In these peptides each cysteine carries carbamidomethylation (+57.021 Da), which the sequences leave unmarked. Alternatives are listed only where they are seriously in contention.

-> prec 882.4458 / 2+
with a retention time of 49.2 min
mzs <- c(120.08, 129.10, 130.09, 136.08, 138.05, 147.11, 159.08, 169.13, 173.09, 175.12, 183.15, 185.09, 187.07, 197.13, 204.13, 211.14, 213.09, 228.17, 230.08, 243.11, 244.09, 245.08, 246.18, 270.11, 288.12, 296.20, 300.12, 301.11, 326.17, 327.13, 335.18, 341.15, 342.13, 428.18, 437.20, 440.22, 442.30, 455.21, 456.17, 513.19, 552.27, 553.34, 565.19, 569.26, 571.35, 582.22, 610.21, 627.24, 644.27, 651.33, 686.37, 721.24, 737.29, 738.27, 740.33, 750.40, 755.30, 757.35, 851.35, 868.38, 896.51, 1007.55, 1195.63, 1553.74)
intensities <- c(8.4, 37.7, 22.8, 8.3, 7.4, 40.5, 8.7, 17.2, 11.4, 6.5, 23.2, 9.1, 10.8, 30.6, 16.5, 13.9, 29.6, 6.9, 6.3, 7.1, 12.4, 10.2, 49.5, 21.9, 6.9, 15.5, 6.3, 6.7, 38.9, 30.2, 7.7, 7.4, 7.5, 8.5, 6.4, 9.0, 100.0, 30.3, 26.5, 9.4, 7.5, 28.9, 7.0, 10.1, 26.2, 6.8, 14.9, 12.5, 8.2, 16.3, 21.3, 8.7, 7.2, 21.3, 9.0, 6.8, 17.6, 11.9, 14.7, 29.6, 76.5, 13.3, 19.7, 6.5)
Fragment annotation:
129.10 → y1-H2O
130.09 → y1-NH3
147.11 → y1
159.08 → EG-CO internal
169.13 → PV-CO internal
183.15 → a2
185.09 → PD-CO internal
187.07 → EG internal
197.13 → PV internal
211.14 → b2
213.09 → PD internal
228.17 → y2-H2O
230.08 → DN internal
243.11 → NQ internal
244.09 → NE internal
245.08 → DE internal
246.18 → y2
296.20 → PVV internal
301.11 → NEG internal
326.17 → b3
327.13 → PDN internal
342.13 → DEP internal
440.22 → b4
442.30 → y4
455.21 → PIDE internal
456.17 → PDNE internal
513.19 → PDNEG internal
552.27 → PIDEP internal
553.34 → y5-H2O
569.26 → b5
571.35 → y5
627.24 → PDNEGN internal
651.33 → PIDEPV internal
686.37 → y6
740.33 → b7
851.35 → b8-NH3
868.38 → b8
896.51 → y8
1007.55 → y9-NH3
1195.63 → y11
1553.74 → y14
Likeliest peptide: IPDNEGNQPIDEPVVK - high, 99%
PTMs: none
Mass error: +1.9 ppm
Intensity explained: 79%
Protein: Pyrrolidone-carboxylate peptidase (pcp, Q73RB6)
Observed mass: 1762.877 Da
Order not shown by the fragments: I1-P2, G6-N7, P9-I10, P13-V14

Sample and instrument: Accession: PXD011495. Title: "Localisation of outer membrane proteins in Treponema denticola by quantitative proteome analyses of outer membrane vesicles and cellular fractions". This sample is of Treponema denticola ATCC 35405 origin. Peptides were generated by digestion with trypsin. Precursors were fragmented using HCD; instrument: Q Exactive.